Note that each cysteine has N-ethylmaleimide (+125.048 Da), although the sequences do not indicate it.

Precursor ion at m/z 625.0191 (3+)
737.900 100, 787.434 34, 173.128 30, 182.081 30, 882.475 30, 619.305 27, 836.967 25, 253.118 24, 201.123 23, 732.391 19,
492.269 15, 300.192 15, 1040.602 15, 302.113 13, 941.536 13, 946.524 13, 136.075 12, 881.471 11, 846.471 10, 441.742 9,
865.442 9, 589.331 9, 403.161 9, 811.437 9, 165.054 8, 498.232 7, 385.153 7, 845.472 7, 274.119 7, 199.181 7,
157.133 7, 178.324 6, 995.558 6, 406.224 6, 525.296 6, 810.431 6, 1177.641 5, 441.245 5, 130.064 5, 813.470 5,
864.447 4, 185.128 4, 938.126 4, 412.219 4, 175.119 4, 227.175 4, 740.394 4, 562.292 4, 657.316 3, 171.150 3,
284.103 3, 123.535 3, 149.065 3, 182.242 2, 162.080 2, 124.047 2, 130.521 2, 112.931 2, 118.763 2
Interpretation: SLVVPEAHVQFQHILR, 99%
Chemical formula: C86H137N25O22; Theoretical neutral mass: 1872.0370 Da; Matched intensity: 43%; Cleavages seen: 8 of 15; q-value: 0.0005; Protein: 40S ribosomal protein s18 (FGENESH: predicted gene_2.380, A0A061AEQ7); Protein positions: 2-17
Peak assignments:
a2	173.128
y1	175.119
int. IL-CO	199.181
b2	201.123
int. IL	227.175
b3	300.192
y9++	589.331
y12++	737.900
y13++	787.434
y6	813.470
y14++	836.967
y7	941.536
y8	1040.602
y9	1177.641
Probable co-eluting peptide: DWTLIGEAQSK, charge 2, m/z 624.32; its peaks: b2 302.113, b3 403.161, y6 619.305, y7 732.391, y8 845.472, y9 946.524

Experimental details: Species listed for the study: Yarrowia lipolytica and Rhodotorula toruloides. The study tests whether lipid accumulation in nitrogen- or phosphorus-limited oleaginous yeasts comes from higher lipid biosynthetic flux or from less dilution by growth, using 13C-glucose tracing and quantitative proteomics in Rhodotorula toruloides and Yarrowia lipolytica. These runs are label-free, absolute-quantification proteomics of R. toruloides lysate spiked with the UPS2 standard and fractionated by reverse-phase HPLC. Conditions of this sample: strain: IFO0880; material: cells; method: label-free data-dependent acquisition, Orbitrap Fusion Lumos. The peptides come from proteins digested with trypsin. Fragmentation was carried out by HCD.